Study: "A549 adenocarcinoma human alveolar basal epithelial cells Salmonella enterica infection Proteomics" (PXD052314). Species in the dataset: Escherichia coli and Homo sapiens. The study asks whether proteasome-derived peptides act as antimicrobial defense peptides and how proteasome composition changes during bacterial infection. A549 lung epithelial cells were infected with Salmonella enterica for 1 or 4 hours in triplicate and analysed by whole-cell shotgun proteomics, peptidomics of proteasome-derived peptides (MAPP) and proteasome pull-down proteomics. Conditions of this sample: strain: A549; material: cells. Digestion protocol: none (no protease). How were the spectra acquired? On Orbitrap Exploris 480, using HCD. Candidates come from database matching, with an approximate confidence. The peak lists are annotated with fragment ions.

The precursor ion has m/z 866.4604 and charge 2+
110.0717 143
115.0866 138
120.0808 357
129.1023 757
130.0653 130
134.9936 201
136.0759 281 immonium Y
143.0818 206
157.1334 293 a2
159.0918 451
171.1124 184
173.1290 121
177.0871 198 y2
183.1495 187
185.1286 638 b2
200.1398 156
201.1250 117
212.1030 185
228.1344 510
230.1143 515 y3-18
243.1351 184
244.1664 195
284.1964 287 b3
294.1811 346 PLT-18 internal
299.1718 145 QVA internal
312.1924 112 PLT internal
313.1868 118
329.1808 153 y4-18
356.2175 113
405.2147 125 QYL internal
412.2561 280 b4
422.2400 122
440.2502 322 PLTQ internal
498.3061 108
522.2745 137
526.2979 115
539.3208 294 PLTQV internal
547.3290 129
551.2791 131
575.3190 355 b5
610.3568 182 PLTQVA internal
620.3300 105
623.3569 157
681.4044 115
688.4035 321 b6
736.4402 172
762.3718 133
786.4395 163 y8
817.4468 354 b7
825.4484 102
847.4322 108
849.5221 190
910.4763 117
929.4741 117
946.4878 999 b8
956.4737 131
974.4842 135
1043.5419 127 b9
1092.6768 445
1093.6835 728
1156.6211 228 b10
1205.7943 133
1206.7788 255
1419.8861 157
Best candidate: ALVQYLEEPLTQVAAS
Confidence: confident
Precursor error: -1.6 ppm | Explained intensity: 44% | Bond coverage: 10 of 15 | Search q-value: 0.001 | Measured neutral mass: 1730.906 Da